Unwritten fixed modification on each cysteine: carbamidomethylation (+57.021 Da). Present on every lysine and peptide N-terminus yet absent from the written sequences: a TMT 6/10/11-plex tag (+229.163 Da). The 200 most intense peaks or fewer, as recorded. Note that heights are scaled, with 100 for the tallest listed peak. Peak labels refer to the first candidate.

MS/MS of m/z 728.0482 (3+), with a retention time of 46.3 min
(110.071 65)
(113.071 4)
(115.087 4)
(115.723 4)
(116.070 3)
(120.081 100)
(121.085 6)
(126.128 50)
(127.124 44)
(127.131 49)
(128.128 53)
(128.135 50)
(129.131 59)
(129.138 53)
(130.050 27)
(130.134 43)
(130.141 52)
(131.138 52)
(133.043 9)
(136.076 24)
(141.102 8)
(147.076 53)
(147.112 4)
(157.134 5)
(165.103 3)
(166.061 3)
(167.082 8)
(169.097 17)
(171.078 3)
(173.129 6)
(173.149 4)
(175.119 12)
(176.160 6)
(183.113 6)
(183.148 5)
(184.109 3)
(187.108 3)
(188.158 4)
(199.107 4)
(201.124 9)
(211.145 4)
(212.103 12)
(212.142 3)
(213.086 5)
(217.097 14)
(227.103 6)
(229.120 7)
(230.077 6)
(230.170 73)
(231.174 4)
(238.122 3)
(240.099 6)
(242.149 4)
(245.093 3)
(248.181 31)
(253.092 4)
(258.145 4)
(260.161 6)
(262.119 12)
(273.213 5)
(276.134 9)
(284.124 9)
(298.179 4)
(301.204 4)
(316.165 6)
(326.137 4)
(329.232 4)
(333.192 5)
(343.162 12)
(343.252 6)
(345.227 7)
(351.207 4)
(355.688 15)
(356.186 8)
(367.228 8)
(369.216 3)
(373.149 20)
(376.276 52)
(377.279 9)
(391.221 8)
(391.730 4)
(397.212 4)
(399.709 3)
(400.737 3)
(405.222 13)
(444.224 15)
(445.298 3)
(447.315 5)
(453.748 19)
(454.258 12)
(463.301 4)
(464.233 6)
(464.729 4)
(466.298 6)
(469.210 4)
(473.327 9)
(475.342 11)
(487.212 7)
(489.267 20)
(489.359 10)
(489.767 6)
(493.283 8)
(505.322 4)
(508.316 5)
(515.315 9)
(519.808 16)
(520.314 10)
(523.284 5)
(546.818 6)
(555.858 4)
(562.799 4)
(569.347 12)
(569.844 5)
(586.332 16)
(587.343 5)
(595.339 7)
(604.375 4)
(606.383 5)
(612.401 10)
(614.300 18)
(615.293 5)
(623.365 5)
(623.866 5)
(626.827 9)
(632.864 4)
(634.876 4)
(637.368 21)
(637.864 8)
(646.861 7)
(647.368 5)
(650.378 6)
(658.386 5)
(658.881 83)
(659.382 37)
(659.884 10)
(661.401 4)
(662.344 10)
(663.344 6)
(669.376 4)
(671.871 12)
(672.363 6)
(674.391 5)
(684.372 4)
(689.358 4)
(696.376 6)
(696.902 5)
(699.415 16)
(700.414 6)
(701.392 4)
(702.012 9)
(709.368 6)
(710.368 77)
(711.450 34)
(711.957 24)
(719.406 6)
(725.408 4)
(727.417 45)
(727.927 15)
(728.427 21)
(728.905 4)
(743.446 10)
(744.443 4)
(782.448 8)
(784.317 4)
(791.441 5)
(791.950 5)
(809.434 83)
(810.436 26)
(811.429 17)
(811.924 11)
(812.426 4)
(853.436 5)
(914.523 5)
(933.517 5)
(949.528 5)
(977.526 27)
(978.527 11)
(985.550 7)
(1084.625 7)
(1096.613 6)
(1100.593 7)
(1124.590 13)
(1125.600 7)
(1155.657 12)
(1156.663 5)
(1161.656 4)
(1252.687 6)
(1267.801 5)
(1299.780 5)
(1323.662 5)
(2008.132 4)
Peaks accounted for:
y1 +Q: 147.076
y2 +L: 260.161
b1 +H: 367.228
b2 +V: 466.298
b3 +E: 595.339
b4 +D: 710.368
b4++: 355.688
b5 +V: 809.434
b5++: 405.222
b6++ +P: 453.748
b7 +A: 977.526
b7++: 489.267
b8 +F: 1124.590
b8++: 562.799
b9++ +Q: 626.827
b10++ +A: 662.344
y2-H2O: 242.149
a7: 949.528
internal-LGS: 258.145
internal-PAF: 316.165
internal-LND: 343.162
internal-PAFQ: 444.224
immonium H: 110.071
immonium F: 120.081
tag ion: 230.170
tag reporter: 126.128
tag reporter: 127.124
tag reporter: 127.131
tag reporter: 128.128
tag reporter: 128.135
tag reporter: 129.131
tag reporter: 129.138
tag reporter: 130.134
tag reporter: 130.141
tag reporter: 131.138
immonium F iso1: 121.085
tag ion iso1: 231.174
b4++ iso1: 356.186
b7++ iso1: 489.767
b5 iso1: 810.436
b7 iso1: 978.527
b8 iso1: 1125.600
Match: HVEDVPAFQALGSLNDLQ (very high, 99%)
Mass error: -1.9 ppm
Bond coverage: 12 of 17
From protein: Zinc-alpha-2-glycoprotein (AZGP1, P25311)
Taxon: Homo sapiens
Precursor neutral mass: 2181.123 Da
Peptide ends: one end was not made by the enzyme
Order not shown by the fragments: L11-D16

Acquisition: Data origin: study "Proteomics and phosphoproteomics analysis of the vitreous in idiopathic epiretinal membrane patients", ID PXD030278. The biological material was derived from Homo sapiens. Vitreous lysed with protease and phosphatase inhibitors, acetone-precipitated, trypsin-digested, TMT-labelled, high-pH RP fractionated into 9 fractions, IMAC phosphopeptide enrichment; nanoLC-MS/MS on Orbitrap Exploris 480 with FAIMS, DDA HCD. Sample conditions: material: vitreous humor. Peptides were produced with trypsin as the protease. Fragment spectra were generated by HCD and measured on Orbitrap Exploris 480.